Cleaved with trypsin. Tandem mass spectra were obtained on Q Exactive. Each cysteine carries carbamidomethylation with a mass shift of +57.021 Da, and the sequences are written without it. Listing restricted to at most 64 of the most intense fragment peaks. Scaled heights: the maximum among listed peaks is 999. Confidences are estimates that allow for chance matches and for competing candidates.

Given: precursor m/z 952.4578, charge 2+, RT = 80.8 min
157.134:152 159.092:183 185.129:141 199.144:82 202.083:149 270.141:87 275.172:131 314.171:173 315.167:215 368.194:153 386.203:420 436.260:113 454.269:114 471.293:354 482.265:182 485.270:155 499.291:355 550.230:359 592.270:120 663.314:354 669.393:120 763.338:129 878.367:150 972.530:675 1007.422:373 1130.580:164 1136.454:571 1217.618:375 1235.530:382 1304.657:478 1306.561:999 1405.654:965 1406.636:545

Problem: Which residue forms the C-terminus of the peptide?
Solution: K (lysine).

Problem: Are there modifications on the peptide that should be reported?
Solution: No.

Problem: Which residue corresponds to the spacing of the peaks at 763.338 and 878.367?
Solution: For a gap of 115.029, the match is aspartate (D), with residue mass 115.027.

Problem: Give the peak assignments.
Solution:
y3 275.172
y5 550.230
y7 763.338
y8 878.367
y9 1007.422
y10 1136.454
y11 1235.530
y12 1306.561
b2 185.129
b4 386.203
b5 499.291
b7 669.393
b4-H2O 368.194
b5-NH3 482.265
a2 157.134
a5 471.293
internal SN 202.083
internal LSN 315.167

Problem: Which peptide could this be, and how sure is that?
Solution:
1. ALSNIVAVEEDNVCDGAK (prob. 0.99)

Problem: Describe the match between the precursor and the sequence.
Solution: Calculated m/z 952.4569 implies an error of +0.9 ppm.

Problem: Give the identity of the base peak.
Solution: The identity of the m/z 1306.561 peak is y12: the last 12 residues (AVEEDNVCDGAK), charge 1+.

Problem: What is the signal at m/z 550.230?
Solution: At m/z 550.230: y5, corresponding to the last 5 residues (CDGAK), charge 1+.